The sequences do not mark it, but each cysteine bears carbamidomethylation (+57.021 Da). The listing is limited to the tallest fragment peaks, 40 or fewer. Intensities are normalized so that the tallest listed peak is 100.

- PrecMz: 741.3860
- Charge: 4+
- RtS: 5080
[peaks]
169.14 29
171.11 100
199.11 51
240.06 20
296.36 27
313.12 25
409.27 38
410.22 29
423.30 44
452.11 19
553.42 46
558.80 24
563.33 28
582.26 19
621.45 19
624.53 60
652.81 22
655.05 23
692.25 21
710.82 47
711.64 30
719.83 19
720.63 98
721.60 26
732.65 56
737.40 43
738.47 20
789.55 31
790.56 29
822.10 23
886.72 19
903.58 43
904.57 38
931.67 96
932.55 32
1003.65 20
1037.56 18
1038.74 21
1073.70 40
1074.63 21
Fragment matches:
- 409.27: y3 +PHR
- 553.42: y5 +GS
- 624.53: y6 +A
- 737.40: y7 +L
- 1037.56: y10 +DNA
- 720.63: y14++
- 931.67: y18++
- 621.45: y18+++
- 199.11: b2 +VV
- 313.12: b3 +N
- 692.25: b7-NH3
- 171.11: a2
- 738.47: y7 iso1
Rank 1: VVNPADLAHALPPLDPAAYDNALAGSPHR (90%)
PTMs: none | Elemental formula: C132H204N38O40 | Calculated monoisotopic mass: 2961.5097 Da | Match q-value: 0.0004 | Measured neutral mass: 2961.515 Da | Residues whose order the peaks leave open: P4-L11, P12-D15, P16-Y19, D20-A22, G25-S26, P27-R29

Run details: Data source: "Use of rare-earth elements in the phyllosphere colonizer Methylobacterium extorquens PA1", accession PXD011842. Sample species: Methylorubrum extorquens PA1. Sample conditions: strain: PA1; material: bacterial cells; setting: in planta (Arabidopsis thaliana phyllosphere). Peptides were generated by digestion with trypsin. Note that the data were acquired on Orbitrap Fusion with HCD fragmentation. Fragment masses are of low resolution, good to about 0.5 m/z.